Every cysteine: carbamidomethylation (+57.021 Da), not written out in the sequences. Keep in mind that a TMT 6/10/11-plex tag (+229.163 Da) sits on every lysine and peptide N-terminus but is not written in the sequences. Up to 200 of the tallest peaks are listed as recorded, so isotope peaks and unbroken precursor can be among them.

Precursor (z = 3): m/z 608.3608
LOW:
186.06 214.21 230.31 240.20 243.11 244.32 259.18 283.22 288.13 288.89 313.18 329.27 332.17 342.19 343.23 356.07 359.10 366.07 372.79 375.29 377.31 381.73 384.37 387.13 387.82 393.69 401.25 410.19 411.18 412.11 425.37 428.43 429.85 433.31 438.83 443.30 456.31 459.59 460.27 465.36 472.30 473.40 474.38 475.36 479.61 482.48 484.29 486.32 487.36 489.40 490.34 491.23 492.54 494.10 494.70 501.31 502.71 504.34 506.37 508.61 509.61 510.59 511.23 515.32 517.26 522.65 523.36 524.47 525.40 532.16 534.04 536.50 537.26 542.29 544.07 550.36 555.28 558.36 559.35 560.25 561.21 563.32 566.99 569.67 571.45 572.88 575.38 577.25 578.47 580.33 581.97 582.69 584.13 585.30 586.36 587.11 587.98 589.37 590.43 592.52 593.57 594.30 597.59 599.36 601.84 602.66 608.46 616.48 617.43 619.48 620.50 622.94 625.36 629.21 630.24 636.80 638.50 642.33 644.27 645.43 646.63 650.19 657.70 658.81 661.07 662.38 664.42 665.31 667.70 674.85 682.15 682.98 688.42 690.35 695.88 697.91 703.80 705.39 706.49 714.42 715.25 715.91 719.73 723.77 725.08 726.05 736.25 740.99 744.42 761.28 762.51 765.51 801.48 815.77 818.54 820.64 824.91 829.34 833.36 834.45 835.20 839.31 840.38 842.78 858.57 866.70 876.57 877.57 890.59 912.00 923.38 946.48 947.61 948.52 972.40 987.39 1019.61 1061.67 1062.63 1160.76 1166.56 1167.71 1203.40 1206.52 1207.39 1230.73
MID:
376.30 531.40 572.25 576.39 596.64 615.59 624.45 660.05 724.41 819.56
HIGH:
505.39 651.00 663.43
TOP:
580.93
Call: LLYSIGANVSAEK
Confidence in the match: 99%
Modifications: only the fixed ones
Backbone bonds with an ion: 7 of 12
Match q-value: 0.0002
Protein match: von Willebrand factor A domain-containing protein 8 (VWA8, A3KMH1)
Species: Homo sapiens
Matched peaks: 580.93 b9(2+), 663.43 y4, 505.39 y2, 651.00 b11-H2O(2+), 376.30 y1, 576.39 y3, 624.45 b10(2+), 724.41 b12(2+), 531.40 b8(2+), 615.59 b10-H2O(2+), 660.05 b11(2+), 819.56 b5, 1061.67 b8, 619.48 b3, 645.43 y4-H2O, 664.42 y4 M+1, 762.51 y5, 506.37 y2 M+1, 577.25 y3 M+1, 377.31 y1 M+1, 646.63 y4-H2O M+1, 820.64 b5 M+1, 1062.63 b8 M+1, 620.50 b3 M+1

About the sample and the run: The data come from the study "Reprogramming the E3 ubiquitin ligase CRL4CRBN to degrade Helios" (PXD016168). The sample originates from Homo sapiens. Proteolysis was carried out with trypsin. These are CID spectra acquired on Orbitrap Fusion Lumos. Fragment m/z values are accurate only to about 0.5.